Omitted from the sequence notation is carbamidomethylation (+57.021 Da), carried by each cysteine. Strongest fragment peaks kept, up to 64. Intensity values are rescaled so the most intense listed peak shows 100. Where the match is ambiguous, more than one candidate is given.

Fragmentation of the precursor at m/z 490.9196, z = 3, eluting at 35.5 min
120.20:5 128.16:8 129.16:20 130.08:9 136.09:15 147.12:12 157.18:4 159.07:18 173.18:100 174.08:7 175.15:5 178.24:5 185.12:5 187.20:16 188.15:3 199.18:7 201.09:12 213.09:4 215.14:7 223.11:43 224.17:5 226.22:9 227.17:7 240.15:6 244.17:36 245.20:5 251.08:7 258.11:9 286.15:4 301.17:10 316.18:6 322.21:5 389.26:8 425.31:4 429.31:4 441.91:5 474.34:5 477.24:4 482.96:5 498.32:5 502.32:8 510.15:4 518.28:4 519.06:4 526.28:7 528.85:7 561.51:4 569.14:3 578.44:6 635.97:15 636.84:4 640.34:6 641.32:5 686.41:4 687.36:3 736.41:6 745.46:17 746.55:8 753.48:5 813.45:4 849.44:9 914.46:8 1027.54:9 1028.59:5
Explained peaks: y1 +K at 147.12, y4++ +LSP at 223.11, y10 at 914.46, b2 +AT at 173.18, b12 at 1027.54, y1-H2O at 129.16, y2-H2O or b3-H2O at 226.22, y2 or b3 at 244.17, b12 isotope at 1028.59
Leading candidate: ATADTPAPASSGLSPK
Posterior probability: 90%
Competing matches: nothing close
Elemental formula: C62H103N17O24
Monoisotopic mass: 1469.7362 Da
Precursor mass error: +0.5 ppm
Intensity explained: 40%
Bonds covered: 4 of 15
Species: Homo sapiens

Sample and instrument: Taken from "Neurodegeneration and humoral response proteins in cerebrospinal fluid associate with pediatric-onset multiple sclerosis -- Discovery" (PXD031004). Origin (species): Homo sapiens. Sample details: material: cerebrospinal fluid; time: first demyelinating attack. Peptides were produced with trypsin as the protease. Which instrument? Orbitrap Fusion. Fragment tolerance: 0.5 m/z.